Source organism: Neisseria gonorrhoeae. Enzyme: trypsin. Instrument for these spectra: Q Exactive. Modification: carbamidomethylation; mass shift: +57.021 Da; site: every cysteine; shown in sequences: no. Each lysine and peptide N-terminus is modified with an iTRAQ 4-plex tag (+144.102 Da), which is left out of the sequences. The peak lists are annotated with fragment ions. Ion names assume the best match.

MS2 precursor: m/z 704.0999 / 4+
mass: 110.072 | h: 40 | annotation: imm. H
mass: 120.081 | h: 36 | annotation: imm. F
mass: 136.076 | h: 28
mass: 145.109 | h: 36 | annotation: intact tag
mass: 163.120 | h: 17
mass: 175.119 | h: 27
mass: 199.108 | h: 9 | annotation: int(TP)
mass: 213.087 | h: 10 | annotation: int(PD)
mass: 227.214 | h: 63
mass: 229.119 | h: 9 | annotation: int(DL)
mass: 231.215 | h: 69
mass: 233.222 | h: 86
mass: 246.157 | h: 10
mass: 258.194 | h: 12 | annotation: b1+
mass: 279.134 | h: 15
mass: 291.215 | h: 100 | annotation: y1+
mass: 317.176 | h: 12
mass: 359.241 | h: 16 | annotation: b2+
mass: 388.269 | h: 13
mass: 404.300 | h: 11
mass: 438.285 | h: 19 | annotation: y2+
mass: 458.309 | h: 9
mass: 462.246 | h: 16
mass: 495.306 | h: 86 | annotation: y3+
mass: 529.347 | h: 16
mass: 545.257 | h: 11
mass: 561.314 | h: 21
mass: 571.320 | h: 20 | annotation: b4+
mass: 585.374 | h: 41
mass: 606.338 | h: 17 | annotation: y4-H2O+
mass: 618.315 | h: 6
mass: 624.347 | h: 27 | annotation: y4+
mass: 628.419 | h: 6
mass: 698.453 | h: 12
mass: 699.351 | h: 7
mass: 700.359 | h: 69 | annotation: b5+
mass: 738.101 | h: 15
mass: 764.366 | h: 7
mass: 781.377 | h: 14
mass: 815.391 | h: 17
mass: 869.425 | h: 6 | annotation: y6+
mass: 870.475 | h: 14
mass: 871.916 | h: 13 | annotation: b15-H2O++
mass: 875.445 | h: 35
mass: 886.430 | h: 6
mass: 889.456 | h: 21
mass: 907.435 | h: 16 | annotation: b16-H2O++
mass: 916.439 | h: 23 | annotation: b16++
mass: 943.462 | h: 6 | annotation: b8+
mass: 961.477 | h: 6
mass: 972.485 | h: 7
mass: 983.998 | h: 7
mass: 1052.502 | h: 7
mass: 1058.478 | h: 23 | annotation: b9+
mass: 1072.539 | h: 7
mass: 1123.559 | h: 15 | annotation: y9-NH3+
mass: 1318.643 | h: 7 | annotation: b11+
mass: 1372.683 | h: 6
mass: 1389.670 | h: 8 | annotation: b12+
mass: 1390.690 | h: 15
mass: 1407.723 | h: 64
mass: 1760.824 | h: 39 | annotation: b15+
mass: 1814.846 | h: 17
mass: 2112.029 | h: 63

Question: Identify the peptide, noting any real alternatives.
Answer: ITPDEGGEDLFAHFSAINMEGFK
Match probability: 0.99

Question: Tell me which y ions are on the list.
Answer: y1, y2, y3, y4 and y6.

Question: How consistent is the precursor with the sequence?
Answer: Computed m/z 704.0978, giving +3.0 ppm error.